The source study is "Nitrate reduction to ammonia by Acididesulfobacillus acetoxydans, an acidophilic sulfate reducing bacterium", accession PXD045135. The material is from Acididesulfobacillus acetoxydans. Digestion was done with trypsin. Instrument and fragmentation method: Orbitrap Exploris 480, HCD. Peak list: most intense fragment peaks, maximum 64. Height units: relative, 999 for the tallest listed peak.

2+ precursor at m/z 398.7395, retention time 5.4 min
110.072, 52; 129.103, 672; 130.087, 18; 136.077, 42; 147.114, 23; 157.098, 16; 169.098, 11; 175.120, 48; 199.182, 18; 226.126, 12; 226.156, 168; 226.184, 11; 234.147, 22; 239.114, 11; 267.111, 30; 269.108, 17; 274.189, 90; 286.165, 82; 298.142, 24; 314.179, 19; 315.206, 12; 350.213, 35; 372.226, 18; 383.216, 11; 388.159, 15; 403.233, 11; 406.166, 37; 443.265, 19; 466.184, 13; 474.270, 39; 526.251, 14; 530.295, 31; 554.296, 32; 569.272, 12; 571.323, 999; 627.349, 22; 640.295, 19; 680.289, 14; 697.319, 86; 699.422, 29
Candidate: PKPAEVR - confident, 99%
Modified residues: none
Calculated mass: 795.4603 Da
Intensity explained: 55%
Neutral mass: 795.464 Da
Specificity: one end was not made by the enzyme
Peaks accounted for: y5+ = 571.323 | b2+ = 226.156 | y2+ = 274.189 | y5++ = 286.165 | y1+ = 175.120 | y4+ = 474.270 | y6++ = 350.213 | y5-NH3+ = 554.296 | y6+ = 699.422 | PAE internal = 298.142 | y3+ = 403.233 | PA internal = 169.098